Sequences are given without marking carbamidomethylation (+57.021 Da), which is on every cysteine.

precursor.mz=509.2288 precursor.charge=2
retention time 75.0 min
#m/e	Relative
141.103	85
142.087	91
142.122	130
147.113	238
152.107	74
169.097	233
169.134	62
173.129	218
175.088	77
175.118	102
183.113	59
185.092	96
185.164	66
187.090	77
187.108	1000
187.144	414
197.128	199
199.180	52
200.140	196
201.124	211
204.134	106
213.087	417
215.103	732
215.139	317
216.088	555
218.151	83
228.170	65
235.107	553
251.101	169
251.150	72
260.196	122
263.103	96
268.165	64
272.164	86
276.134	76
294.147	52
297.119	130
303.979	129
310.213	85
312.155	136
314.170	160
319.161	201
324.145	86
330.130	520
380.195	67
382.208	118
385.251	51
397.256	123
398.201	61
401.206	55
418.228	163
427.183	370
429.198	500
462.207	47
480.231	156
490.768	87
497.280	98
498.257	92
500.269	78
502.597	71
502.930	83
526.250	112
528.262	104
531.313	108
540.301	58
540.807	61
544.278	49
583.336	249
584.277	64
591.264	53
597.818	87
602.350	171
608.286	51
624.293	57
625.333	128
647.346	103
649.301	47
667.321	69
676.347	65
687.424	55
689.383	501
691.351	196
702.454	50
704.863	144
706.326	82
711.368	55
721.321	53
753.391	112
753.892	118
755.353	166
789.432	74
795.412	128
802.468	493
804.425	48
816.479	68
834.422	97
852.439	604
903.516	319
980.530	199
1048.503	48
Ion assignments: 147.113 is y1 +K | 294.147 is y2 +M[+15.9949] | 480.231 is y3 +W | 608.286 is y4 +Q | 755.353 is y5 +F | 263.103 is b2 +DF | 591.264 is y4-NH3 | 691.351 is y5-CH4SO | 235.107 is a2
Candidates, best first: {"DFFQWM[+15.9949]K": "90%"}
Modified residues: oxidation on M6 | Elemental formula: C49H64N10O12S | Calculated mass: 1016.4426 Da | Explained intensity: 10% | Cleavages seen: 5 of 6 | Protein: Glyoxylate reductase/hydroxypyruvate reductase (GRHPR, F1MB84) | Residues: 229-235 | Taxon: Bos taurus | Neutral mass: 1016.443 Da | Residues whose order the peaks leave open: D1-F2
Further peaks fit a co-eluting peptide: LTLSALVDGK (2+), giving 204.134 is y2 | 215.139 is b2 | 319.161 is y3 | 418.228 is y4 | 531.313 is y5 | 602.350 is y6 | 689.383 is y7 | 802.468 is y8 | 903.516 is y9

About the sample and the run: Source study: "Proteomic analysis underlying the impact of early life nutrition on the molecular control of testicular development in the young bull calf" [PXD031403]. This one is from Bos taurus. Experimental condition: material: testes parenchyma. The sample was digested using trypsin. Setup: Q Exactive, HCD.